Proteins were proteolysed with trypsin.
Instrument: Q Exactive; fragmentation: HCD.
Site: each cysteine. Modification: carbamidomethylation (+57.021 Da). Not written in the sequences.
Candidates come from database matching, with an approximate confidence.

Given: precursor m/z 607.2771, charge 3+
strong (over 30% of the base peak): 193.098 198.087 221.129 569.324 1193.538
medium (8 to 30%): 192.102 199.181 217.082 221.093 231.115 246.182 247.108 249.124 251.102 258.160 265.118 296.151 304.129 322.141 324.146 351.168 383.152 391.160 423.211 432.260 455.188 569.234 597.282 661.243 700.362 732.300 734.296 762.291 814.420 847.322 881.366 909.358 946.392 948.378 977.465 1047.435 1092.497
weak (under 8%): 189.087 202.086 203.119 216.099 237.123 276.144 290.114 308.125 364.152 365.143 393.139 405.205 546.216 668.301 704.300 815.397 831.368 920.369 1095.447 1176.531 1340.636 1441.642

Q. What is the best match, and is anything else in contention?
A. ASGYTFTDYNMHWVK
How sure: confident
Other contenders: none

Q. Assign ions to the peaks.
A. 246.182 = y2, 432.260 = y3, 569.324 = y4, 700.362 = y5, 977.465 = y7, 1092.497 = y8, 1193.538 = y9, 597.282 = y9++, 1441.642 = y11, 831.368 = y13++, 216.099 = b3, 1176.531 = y9-NH3, 198.087 = b3-H2O, 290.114 = int. SGY-H2O, 304.129 = int. GYT-H2O, 308.125 = int. SGY, 322.141 = int. GYT, 364.152 = int. FTD, 383.152 = int. NMH, 393.139 = int. DYN, 455.188 = int. MHW, 546.216 = int. YNMH, 569.234 = int. NMHW

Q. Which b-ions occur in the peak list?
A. b3.